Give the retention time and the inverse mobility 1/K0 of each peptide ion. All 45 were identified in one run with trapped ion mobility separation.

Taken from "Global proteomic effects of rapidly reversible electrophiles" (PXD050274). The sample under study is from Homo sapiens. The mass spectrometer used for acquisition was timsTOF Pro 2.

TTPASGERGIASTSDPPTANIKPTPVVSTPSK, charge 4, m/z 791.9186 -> 1/K0 0.980, RT 26.3 min
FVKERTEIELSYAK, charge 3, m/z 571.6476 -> 1/K0 0.862, RT 24.9 min
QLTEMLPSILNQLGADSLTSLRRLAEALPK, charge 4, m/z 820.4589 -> 1/K0 1.004, RT 56.7 min
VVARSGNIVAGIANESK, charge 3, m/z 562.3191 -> 1/K0 0.867, RT 25.9 min
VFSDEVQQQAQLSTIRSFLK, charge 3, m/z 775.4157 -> 1/K0 0.999, RT 40.1 min
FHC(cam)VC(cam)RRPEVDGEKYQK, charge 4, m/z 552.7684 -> 1/K0 0.810, RT 16.7 min
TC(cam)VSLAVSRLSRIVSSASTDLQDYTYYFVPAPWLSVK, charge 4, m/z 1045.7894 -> 1/K0 0.959, RT 56.5 min
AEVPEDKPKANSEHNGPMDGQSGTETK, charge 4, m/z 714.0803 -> 1/K0 0.903, RT 16.2 min
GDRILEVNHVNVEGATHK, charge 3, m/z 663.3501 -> 1/K0 0.905, RT 23.0 min
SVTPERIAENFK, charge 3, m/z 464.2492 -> 1/K0 0.755, RT 28.0 min
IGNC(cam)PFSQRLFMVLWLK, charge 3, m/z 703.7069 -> 1/K0 0.865, RT 49.3 min
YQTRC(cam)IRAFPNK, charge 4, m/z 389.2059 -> 1/K0 0.717, RT 20.0 min
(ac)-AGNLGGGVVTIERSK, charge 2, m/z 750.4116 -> 1/K0 1.058, RT 30.2 min
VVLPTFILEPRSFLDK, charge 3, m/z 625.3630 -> 1/K0 0.886, RT 46.6 min
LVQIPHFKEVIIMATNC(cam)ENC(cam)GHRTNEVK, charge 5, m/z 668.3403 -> 1/K0 0.893, RT 34.7 min
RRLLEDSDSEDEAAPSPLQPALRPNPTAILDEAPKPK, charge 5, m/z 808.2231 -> 1/K0 1.039, RT 34.7 min
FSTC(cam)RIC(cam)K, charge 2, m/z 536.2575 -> 1/K0 0.839, RT 17.6 min
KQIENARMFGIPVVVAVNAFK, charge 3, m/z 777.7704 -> 1/K0 0.920, RT 41.9 min
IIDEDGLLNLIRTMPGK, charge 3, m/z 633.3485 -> 1/K0 0.863, RT 45.6 min
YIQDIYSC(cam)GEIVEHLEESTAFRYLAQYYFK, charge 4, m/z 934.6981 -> 1/K0 1.105, RT 52.1 min
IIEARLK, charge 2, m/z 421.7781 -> 1/K0 0.776, RT 19.6 min
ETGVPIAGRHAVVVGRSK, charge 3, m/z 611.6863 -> 1/K0 0.880, RT 20.1 min
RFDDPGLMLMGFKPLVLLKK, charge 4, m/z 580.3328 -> 1/K0 0.845, RT 44.6 min
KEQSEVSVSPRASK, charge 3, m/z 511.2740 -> 1/K0 0.771, RT 14.1 min
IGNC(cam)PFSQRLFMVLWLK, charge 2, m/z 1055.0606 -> 1/K0 1.243, RT 49.3 min
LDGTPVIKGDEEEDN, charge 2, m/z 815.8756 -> 1/K0 0.993, RT 24.3 min
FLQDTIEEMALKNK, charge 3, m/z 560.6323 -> 1/K0 0.839, RT 36.1 min
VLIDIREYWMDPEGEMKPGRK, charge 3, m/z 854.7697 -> 1/K0 0.961, RT 38.1 min
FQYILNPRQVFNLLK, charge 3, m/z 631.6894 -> 1/K0 0.866, RT 47.1 min
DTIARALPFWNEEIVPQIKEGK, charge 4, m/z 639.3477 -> 1/K0 0.848, RT 41.8 min
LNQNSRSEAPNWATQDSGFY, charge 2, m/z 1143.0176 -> 1/K0 1.180, RT 33.3 min
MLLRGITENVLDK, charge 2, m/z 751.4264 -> 1/K0 1.031, RT 34.0 min
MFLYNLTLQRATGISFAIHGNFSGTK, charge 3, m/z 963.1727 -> 1/K0 1.128, RT 43.4 min
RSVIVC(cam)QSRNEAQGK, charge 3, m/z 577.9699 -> 1/K0 0.831, RT 14.6 min
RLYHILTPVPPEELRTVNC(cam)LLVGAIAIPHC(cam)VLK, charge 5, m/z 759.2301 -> 1/K0 1.037, RT 47.0 min
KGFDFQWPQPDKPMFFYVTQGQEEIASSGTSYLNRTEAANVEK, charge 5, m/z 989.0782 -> 1/K0 1.139, RT 45.0 min
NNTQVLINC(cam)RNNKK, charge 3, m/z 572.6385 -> 1/K0 0.791, RT 16.2 min
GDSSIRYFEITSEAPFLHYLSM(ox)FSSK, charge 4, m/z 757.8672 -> 1/K0 0.961, RT 48.8 min
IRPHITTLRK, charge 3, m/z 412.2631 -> 1/K0 0.717, RT 16.4 min
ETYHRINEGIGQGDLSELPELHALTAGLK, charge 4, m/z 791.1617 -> 1/K0 0.986, RT 39.5 min
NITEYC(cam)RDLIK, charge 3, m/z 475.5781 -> 1/K0 0.747, RT 28.2 min
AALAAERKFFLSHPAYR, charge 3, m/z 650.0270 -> 1/K0 0.896, RT 19.4 min
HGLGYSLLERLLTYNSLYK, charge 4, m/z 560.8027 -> 1/K0 0.782, RT 46.2 min
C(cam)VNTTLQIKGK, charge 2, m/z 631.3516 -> 1/K0 0.920, RT 20.6 min
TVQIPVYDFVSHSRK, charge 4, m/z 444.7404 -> 1/K0 0.716, RT 33.3 min